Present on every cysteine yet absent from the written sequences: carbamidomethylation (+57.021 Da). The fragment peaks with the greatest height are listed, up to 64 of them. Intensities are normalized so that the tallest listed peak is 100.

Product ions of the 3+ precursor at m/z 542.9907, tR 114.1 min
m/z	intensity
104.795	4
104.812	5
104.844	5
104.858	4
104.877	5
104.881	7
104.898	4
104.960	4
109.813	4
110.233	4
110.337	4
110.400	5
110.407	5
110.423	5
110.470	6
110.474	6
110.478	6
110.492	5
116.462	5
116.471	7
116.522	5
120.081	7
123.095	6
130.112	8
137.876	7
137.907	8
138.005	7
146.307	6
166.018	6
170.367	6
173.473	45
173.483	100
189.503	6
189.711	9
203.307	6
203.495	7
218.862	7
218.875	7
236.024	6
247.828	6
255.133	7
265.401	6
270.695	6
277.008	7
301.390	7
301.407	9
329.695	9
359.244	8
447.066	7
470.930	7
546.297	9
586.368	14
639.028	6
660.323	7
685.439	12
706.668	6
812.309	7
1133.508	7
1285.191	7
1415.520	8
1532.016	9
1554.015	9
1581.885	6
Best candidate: FLEGVPVTVVNLAIR
Certainty: very likely, 90%
Modifications: none | Precursor mass error: -0.1 ppm | Cleavages seen: 4 of 14 | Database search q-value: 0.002 | Protein: Molybdopterin molybdenumtransferase (moeA, Q726W6) | Position in protein: 480-494 | Organism: Nitratidesulfovibrio vulgaris | Neutral mass: 1625.950 Da
Marked peaks:
imm. F: 120.081
y3: 359.244
b5: 546.297
y5: 586.368
y6: 685.439

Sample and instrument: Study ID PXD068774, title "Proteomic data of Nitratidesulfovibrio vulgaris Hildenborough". Organism(s): Nitratidesulfovibrio vulgaris str. Hildenborough. Experimental condition: strain: Hildenborough DSM 644; material: whole cell pellet; treatment: no sulfamethoxazole; dose: 0 µM; medium: hydrogen, acetate, sulfate; time: day 31, late stationary phase; extract: tryptic digest of crude extract. The proteins underwent trypsin digestion. Spectra were acquired by HCD fragmentation; the instrument was Orbitrap Fusion.